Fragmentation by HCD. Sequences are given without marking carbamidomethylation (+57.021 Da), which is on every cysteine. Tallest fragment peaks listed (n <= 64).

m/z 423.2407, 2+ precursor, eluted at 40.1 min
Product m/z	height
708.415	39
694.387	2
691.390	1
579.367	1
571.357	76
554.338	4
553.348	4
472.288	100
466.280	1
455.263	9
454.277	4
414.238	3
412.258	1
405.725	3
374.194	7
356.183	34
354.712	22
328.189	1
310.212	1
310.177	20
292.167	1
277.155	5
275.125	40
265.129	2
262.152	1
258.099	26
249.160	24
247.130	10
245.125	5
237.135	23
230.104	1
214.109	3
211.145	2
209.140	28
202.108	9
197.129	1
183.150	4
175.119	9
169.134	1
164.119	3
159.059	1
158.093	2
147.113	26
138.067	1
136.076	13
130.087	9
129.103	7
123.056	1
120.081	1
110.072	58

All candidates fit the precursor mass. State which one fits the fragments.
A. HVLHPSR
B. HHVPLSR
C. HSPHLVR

B; HHVPLSR. In terms of matched b and y ions, the counts are 5 for A, 8 for B and 3 for C.

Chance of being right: 0.99
Marked peaks: 175.12 y1; 262.15 y2; 472.29 y4; 571.36 y5; 708.42 y6; 354.71 y6^2; 275.13 b2; 374.19 b3; 158.09 y1-NH3; 245.13 y2-NH3; 454.28 y4-H2O; 455.26 y4-NH3; 553.35 y5-H2O; 691.39 y6-NH3; 356.18 b3-H2O; 247.13 a2; 414.24 precursor-H2O^2; 169.13 VP-CO internal; 183.15 PL-CO internal; 197.13 VP internal; 209.14 HV-CO internal; 211.15 PL internal; 237.14 HV internal; 310.21 VPL internal; 110.07 imm. H